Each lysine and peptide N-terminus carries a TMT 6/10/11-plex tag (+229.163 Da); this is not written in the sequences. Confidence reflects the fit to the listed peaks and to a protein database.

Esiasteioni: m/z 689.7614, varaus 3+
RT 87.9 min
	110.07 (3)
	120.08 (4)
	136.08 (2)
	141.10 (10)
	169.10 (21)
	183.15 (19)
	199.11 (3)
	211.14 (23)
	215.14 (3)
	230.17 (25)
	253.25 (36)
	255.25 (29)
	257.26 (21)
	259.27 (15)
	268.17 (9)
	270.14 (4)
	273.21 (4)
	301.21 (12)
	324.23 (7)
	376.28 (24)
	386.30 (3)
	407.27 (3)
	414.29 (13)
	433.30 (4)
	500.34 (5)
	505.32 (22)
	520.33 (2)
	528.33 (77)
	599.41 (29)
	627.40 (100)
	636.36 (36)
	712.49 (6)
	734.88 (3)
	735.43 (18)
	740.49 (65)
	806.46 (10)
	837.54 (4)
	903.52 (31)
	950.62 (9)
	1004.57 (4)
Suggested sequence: AINVIPLLTPAVMEK
Confidence in the match: almost certain
Also possible: none found
Elemental formula: C90[13C]8H169N19[15N]2O24S | Bond coverage: 14 of 14 | Organism: Pisum sativum | Order not shown by the fragments: none
Interpreted peaks:
| m/z | ion |
|---|---|
| 376.28 | y_1 |
| 505.32 | y_2 |
| 636.36 | y_3 |
| 735.43 | y_4 |
| 806.46 | y_5 |
| 903.52 | y_6 |
| 1004.57 | y_7 |
| 301.21 | b_1 |
| 414.29 | b_2 |
| 528.33 | b_3 |
| 627.40 | b_4 |
| 740.49 | b_5 |
| 837.54 | b_6 |
| 950.62 | b_7 |
| 273.21 | a_1 |
| 386.30 | a_2 |
| 500.34 | a_3 |
| 599.41 | a_4 |
| 712.49 | a_5 |
| 141.10 | int PA-CO |
| 169.10 | int PA |
| 183.15 | int IP-CO |
| 199.11 | int TP |
| 211.14 | int IP |
| 215.14 | int LT |
| 268.17 | int PAV |
| 270.14 | int TPA |
| 324.23 | int IPL |
| 230.17 | intact tag |

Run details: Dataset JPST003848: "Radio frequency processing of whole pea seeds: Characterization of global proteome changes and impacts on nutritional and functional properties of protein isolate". This sample is of Lathyrus oleraceus subsp. oleraceus origin. Experimental condition: material: seed protein isolate. Digestion enzyme: trypsin. Spectra from Q Exactive.